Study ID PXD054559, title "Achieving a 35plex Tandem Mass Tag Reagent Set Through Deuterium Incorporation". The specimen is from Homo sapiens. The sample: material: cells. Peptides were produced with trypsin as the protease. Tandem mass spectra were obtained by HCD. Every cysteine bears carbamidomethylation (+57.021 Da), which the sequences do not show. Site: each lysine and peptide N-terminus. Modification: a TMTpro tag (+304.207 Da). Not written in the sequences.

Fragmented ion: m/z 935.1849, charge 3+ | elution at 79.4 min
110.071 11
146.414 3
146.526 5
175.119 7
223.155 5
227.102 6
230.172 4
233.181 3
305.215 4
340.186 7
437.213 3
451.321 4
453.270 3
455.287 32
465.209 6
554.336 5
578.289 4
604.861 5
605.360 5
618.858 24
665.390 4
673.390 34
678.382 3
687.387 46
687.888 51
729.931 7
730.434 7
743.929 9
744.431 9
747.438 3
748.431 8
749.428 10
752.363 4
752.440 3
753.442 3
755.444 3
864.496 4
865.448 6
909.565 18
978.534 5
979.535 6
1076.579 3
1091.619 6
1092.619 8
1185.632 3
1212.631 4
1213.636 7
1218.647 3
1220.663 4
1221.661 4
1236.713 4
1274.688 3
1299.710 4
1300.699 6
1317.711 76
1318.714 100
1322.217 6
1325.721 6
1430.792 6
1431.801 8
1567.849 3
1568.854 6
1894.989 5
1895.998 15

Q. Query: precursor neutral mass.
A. From (m/z − 1.00728) × 3 we get 2802.533 Da.

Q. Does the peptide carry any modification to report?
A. Negative.

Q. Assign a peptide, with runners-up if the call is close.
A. GKDPTEHIPEIILNNFTTR (90%)

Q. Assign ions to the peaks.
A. 110.071 is imm(H) | 175.119 is y1 | 227.102 is internal-PE | 305.215 is cleaved tag | 340.186 is internal-IPE | 453.270 is internal-IPEI | 455.287 is b3^2 | 465.209 is internal-PTEH | 554.336 is b5^2 | 578.289 is internal-PTEHI | 618.858 is b6^2 | 678.382 is b7-18^2 | 687.387 is b7^2 | 687.888 is b7^2 isotope | 743.929 is b8^2 | 744.431 is b8^2 isotope | 752.363 is y6 | 865.448 is y7 | 909.565 is b3 | 978.534 is y8 | 979.535 is y8 isotope | 1091.619 is y9 | 1092.619 is y9 isotope | 1220.663 is y10 | 1221.661 is y18^2 | 1236.713 is b6 | 1299.710 is y11-18 | 1300.699 is y11-17 | 1317.711 is y11 | 1318.714 is y11 isotope | 1430.792 is y12 | 1431.801 is y12 isotope | 1567.849 is y13 | 1894.989 is y16

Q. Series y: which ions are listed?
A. y1, y6, y7, y8, y9, y10, y11, y12, y13, y16 and y18.

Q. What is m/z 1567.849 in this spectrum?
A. mz=1567.849; ion=y13; description=the last 13 residues (HIPEIILNNFTTR), charge 1+

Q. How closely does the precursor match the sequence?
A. Calculation gives m/z 935.1915, hence an error of -7.0 ppm.

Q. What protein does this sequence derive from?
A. Ribosome production factor 1 (RPF1, Q9H9Y2), residues 236 to 254.